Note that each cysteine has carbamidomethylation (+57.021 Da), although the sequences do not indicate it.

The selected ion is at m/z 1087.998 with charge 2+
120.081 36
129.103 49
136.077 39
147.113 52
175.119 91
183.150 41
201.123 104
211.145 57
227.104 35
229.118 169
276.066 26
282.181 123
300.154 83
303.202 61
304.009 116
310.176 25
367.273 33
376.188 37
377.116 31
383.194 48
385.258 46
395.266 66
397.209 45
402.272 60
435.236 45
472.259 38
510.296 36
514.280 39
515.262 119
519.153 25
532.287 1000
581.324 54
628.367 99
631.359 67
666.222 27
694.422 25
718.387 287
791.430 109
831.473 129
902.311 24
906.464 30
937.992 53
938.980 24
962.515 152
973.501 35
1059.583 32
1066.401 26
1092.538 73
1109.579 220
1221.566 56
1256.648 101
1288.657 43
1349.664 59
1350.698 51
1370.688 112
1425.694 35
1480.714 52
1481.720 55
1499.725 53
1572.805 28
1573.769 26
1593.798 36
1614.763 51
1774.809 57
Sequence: LDATCDENFFMISVPPYR
Est. probability: 99%
Formula: C97H143N23O30S2 | Theoretical neutral mass: 2173.9813 Da | Share of listed intensity explained: 65% | Bond coverage: 15 of 17 | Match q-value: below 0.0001 | Source protein: Phenylalanine--tRNA ligase beta subunit (pheT, A0AAI8MMG0) | Species: Helicobacter cinaedi
Fragment annotation:
- y4, 532.287
- y6, 718.387
- y9, 1109.579
- b2, 229.118
- y8, 962.515
- y7, 831.473
- y4-NH3, 515.262
- y11, 1370.688
- a2, 201.123
- y10, 1256.648
- y1, 175.119
- b3, 300.154
- y9-NH3, 1092.538
- y5, 631.359
- y14, 1774.809
- y12-H2O, 1481.720
- y12, 1499.725
- y13, 1614.763
- b4-H2O, 383.194
- y3, 435.236
- y4-H2O, 514.280
- imm(Y), 136.077
- imm(F), 120.081
- internal TCD, 377.116
- internal CD, 276.066
- b9, 1066.401
- internal CDEN, 519.153
- b8-NH3, 902.311

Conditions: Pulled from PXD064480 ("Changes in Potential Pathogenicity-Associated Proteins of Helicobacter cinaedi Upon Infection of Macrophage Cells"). Sample origin: Helicobacter cinaedi CCUG 18818 = ATCC BAA-847. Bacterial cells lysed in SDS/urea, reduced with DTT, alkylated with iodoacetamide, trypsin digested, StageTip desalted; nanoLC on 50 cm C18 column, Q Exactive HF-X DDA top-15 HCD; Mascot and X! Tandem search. Conditions of this sample: strain: ATCC BAA-847. Digest: trypsin.